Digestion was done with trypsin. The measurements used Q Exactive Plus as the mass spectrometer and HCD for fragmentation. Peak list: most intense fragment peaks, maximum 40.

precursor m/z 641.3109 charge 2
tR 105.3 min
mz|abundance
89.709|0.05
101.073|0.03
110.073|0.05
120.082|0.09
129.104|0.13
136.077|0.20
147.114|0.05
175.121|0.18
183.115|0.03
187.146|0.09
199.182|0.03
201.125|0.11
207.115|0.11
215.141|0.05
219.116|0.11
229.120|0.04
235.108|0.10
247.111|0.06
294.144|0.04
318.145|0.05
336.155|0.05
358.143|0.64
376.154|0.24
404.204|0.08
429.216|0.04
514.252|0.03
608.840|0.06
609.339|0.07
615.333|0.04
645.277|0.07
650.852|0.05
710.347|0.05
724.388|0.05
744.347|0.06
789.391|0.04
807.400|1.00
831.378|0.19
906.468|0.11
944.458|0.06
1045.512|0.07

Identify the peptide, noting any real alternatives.
EVM(+15.99)VPGSIYDR [confident]

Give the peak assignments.
imm Y: 136.077
y1: 175.121
a2: 201.125
int. VM(+15.99)-CO: 219.116
b2: 229.120
int. VM(+15.99): 247.111
b3-H2O: 358.143
b3: 376.154
y7^2+: 404.204
y6: 710.347
y7-H2O: 789.391
y7: 807.400
y8: 906.468

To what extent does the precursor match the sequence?
A theoretical m/z of 641.3108 puts the error at +0.1 ppm.

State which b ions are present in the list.
b2 and b3.

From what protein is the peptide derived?
Regulator of nonsense transcripts 1 homolog (Upf1, Q9VYS3), residues 919 to 929.